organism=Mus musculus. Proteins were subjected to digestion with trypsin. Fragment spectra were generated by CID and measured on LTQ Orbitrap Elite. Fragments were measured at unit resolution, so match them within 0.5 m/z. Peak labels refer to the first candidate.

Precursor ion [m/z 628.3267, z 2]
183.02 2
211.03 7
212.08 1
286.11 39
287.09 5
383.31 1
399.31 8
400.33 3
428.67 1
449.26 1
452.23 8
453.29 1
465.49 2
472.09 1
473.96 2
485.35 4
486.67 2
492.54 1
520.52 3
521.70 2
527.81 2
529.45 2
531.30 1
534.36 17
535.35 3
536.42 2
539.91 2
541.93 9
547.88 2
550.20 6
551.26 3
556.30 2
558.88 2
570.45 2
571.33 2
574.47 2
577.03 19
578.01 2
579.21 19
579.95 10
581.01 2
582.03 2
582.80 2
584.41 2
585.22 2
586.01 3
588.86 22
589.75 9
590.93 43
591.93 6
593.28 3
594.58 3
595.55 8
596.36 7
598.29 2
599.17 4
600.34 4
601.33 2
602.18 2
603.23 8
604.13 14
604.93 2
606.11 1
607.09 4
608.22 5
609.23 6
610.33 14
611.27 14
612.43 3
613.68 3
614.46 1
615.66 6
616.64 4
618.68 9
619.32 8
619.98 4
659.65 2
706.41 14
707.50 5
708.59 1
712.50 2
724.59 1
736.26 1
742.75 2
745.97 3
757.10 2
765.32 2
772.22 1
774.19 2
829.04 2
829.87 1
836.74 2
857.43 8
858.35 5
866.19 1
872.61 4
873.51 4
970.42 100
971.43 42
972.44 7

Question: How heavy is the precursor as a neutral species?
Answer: 1254.639 Da, calculated as (m/z − 1.00728) × 2.

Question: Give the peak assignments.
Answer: b2-H2O 211.03, b3 286.11, b4 399.31, y5 or b6-H3PO4 579.21, y7 857.43, y7 M+1 858.35, y8-H3PO4 872.61, y8 970.42, y8 M+1 971.43

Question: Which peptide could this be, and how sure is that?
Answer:
1) LDGLT[Phospho]PPPLPR (prob. 90%)

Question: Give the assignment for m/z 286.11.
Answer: mz=286.11; ion=b3; description=the first 3 residues (LDG), charge 1+

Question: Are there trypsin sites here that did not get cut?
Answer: No missed sites.